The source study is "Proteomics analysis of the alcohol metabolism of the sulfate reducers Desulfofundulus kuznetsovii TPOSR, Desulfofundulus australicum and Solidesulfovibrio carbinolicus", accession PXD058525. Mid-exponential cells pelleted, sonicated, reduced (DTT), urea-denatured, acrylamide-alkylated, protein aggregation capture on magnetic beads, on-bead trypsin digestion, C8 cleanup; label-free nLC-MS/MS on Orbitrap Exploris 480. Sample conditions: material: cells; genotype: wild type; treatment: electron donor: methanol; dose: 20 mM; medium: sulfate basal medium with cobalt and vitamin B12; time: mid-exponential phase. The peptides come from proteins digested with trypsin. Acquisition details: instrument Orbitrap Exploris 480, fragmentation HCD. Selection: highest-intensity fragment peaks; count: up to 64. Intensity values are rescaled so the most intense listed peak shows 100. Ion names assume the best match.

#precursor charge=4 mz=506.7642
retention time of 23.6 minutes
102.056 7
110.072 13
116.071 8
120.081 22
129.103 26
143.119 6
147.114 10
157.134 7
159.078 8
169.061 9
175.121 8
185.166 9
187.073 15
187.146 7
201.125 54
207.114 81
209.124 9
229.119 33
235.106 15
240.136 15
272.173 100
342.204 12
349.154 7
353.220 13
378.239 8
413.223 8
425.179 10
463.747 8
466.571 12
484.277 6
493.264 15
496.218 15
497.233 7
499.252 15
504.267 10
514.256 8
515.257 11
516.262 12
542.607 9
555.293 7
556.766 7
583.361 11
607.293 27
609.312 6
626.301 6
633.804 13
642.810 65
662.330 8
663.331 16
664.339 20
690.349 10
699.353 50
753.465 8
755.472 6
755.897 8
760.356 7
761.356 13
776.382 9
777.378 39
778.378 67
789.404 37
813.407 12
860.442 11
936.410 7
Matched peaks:
- 147.114: y1 +K
- 207.114: y3++ +HE
- 555.293: y5 +AA
- 789.404: y7 +PH
- 860.442: y8 +A
- 499.252: y9++ +H
- 556.766: y10++ +D
- 607.293: y11++ +T
- 642.810: y12++ +A
- 699.353: y13++ +L
- 466.571: y13+++
- 755.897: y14++ +I
- 504.267: y14+++
- 813.407: y15++ +D
- 542.607: y15+++
- 187.073: b2 +EG
- 514.256: b5 +VID
- 129.103: y1-H2O
- 633.804: y12-H2O++
- 690.349: y13-H2O++
- 169.061: b2-H2O
- 609.312: b12-H2O++
- 102.056: a1
- 159.078: a2
- 201.125: int ID-CO
- 229.119: int ID
- 342.204: int IDI
- 425.179: int ATDH
- 110.072: imm. H
Match: EGVIDILATDHAPHAAHEK
Assignment confidence: confident
Alternatives: -
Mods: none | Chemical formula: C88H138N26O29 | Monoisotopic mass: 2023.0123 Da | Precursor mass error: +7.6 ppm | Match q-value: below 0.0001 | From protein: Dihydroorotase (pyrC, A0A4P6HJ11) | Neutral mass: 2023.028 Da